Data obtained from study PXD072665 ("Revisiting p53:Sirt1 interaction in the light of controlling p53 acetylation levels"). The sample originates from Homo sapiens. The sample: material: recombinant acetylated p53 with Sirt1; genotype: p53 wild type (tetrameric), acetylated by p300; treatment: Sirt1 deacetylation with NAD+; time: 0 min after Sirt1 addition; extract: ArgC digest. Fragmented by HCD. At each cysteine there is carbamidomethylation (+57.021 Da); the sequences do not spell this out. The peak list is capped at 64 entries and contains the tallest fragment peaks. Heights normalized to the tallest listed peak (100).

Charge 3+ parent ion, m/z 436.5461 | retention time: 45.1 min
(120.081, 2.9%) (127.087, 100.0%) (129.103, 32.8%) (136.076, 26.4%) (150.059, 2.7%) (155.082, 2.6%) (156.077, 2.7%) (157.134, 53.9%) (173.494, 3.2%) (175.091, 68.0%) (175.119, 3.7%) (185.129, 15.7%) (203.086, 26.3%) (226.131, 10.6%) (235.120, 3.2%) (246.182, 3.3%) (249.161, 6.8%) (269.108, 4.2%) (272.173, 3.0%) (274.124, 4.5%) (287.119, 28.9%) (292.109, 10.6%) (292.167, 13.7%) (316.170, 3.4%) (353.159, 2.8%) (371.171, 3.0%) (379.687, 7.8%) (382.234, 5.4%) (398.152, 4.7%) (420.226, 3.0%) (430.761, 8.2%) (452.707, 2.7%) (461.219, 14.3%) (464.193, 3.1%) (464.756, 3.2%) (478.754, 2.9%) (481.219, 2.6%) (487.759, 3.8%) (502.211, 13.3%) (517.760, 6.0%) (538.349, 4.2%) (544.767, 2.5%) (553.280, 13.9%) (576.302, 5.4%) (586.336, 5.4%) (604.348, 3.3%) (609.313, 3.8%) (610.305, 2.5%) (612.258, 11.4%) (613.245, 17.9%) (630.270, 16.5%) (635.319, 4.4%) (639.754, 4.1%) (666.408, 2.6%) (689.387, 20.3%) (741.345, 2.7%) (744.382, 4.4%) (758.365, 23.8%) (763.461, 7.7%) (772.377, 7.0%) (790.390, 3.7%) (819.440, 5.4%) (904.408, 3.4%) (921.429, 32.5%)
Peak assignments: 136.076 (imm Y), 150.059 (y1), 157.134 (int(AI-CO)), 175.091 (a2), 185.129 (int(AI)), 203.086 (b2), 269.108 (y2-H2O), 274.124 (b3), 287.119 (y2), 292.167 (int(YK)), 316.170 (int(MAI)), 353.159 (int(SQH)), 371.171 (y6-NH3^2), 379.687 (y6^2), 398.152 (y3-NH3), 420.226 (int(YKQ)), 452.707 (y7-NH3^2), 461.219 (y7^2), 481.219 (int(QSQH)), 502.211 (y4), 517.760 (y8^2), 544.767 (y9-NH3^2), 553.280 (y9^2), 612.258 (y5-H2O), 613.245 (y5-NH3), 630.270 (y5), 741.345 (y6-NH3), 758.365 (y6), 904.408 (y7-NH3), 921.429 (y7)
Peptide call: AMAIYKQSQHM
Confidence: high, 99%
Modified residues: none; Molecular formula: C56H90N16O16S2; Calculated monoisotopic mass: 1306.6162 Da; Precursor mass error: +0.2 ppm; Bond coverage: 8 of 10; Protein match: Cellular tumor antigen p53 (TP53, P04637); Residues: 159-169; Species: Homo sapiens; Neutral mass: 1306.616 Da; Specificity: one end was not made by the enzyme